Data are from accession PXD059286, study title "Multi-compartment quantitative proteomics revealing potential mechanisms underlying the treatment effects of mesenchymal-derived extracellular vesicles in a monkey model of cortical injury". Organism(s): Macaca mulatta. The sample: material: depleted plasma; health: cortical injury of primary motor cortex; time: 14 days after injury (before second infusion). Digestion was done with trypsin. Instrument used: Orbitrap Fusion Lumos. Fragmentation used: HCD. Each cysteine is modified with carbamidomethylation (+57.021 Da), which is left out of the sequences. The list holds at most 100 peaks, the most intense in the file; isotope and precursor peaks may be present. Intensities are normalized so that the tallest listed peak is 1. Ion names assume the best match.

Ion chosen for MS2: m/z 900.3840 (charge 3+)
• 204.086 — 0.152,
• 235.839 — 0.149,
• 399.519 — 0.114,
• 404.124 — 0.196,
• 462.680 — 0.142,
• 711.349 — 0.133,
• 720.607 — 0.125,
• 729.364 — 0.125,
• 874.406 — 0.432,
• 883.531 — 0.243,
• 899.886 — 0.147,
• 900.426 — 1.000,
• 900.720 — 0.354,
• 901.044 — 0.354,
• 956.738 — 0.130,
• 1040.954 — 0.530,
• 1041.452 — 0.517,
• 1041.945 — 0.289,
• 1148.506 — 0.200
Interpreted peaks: b3+ (404.124), y6+ (711.349), y7+ (874.406), y17++ (1040.954), y17++ iso1 (1041.452), y17++ iso2 (1041.945), y19++ (1148.506)
Interpretation: NCESKPEAEETCFDKYTGNTYR
Probability: 60%
Alternatives: something else [40%]
Measured neutral mass: 2698.130 Da